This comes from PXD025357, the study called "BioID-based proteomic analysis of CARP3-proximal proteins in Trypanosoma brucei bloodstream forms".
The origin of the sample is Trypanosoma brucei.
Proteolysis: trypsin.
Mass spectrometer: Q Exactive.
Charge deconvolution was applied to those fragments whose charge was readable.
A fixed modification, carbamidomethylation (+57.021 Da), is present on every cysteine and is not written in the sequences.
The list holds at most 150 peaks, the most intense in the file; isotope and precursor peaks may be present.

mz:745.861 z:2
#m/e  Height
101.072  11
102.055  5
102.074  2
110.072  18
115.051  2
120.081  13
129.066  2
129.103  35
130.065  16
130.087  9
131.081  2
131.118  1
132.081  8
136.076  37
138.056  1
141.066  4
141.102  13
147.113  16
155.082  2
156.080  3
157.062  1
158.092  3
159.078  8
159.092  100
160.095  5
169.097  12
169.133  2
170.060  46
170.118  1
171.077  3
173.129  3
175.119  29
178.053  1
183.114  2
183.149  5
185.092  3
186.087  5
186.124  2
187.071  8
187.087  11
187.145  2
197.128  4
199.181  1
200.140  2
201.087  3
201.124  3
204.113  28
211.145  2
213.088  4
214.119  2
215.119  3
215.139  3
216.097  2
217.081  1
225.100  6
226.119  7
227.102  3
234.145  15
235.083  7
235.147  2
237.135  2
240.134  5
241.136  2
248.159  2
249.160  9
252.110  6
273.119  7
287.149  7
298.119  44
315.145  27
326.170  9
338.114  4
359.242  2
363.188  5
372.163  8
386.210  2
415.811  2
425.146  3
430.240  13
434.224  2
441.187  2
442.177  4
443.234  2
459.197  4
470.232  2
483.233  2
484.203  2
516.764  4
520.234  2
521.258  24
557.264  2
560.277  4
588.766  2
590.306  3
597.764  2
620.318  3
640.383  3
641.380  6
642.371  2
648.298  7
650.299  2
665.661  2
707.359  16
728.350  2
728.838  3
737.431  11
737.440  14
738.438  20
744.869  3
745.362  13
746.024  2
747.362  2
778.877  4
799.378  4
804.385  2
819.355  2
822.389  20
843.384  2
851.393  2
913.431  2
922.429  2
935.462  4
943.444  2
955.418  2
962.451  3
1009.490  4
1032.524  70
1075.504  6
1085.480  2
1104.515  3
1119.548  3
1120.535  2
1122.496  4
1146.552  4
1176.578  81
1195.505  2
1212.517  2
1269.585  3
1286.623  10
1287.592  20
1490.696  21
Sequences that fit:
1. WQGSPLDSVSAESK 0.99
Modified residues: none
Formula: C64H99N17O24
Monoisotopic mass: 1489.7049 Da
Matched intensity: 53%
Cleavages seen: 12 of 13
From protein: Uncharacterized protein (Tb10.70.3700, Q38BN2)
Residues: 43-56
Protein's organism: Trypanosoma brucei
Neutral mass: 1489.707 Da
Residues the ladder does not order: W1-Q2
Peak assignments: 101.072 immonium Q, 102.055 immonium E, 102.074 immonium Q 13C, 129.103 y1-H2O, 130.087 y1-NH3, 131.081 int SA-CO, 141.066 int SA-H2O, 147.113 y1, 158.092 int QG-CO, 159.078 int SA, 159.092 immonium W, 160.095 immonium W 13C, 183.149 int PL-CO, 185.092 int SP, 186.087 int QG, 201.087 int AE, 211.145 int PL, 217.081 int ES, 234.145 y2, 235.147 y2 13C, 273.119 int QGS, 287.149 a2, 298.119 b2-NH3, 315.145 b2, 326.170 int PLD, 363.188 y3, 372.163 b3, 434.224 y4, 441.187 b4-H2O, 442.177 b4-NH3, 459.197 b4, 516.764 y10++, 521.258 y5, 560.277 y11++, 620.318 y6, 707.359 y7, 804.385 y8-H2O, 822.389 y8, 935.462 y9, 1032.524 y10, 1119.548 y11, 1176.578 y12, 1286.623 y13-H2O, 1287.592 y13-NH3